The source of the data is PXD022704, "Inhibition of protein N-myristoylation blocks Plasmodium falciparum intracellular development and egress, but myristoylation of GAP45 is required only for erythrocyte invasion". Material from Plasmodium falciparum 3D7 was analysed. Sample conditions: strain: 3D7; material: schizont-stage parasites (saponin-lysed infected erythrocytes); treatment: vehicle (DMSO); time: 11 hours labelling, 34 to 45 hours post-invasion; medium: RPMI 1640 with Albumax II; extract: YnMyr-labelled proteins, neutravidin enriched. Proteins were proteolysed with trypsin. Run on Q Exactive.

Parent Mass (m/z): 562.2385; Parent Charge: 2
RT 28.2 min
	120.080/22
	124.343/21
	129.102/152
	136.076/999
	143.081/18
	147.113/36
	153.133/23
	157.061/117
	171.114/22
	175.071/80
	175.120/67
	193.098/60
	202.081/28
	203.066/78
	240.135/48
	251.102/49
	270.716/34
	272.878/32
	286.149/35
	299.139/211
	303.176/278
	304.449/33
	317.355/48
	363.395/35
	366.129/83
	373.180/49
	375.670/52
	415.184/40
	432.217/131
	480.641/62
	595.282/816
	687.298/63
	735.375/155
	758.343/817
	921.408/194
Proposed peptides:
1. SDYYYEQR - 99%
Elemental formula: C50H66N12O18 | Theoretical neutral mass: 1122.4618 Da | Precursor error: +0.6 ppm | Explained intensity: 72% | Cleavages seen: 6 of 7 | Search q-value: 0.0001 | Protein match: Protein DOP1 homolog PFC0245c (PFC0245c, O97239) | Measured neutral mass: 1122.462 Da
Fragment assignments:
* 136.076 = Imm-Y
* 758.343 = y5
* 595.282 = y4
* 303.176 = y2
* 921.408 = y6
* 432.217 = y3
* 366.129 = b3
* 175.071 = a2
* 203.066 = b2
* 175.120 = y1
* 286.149 = y2-NH3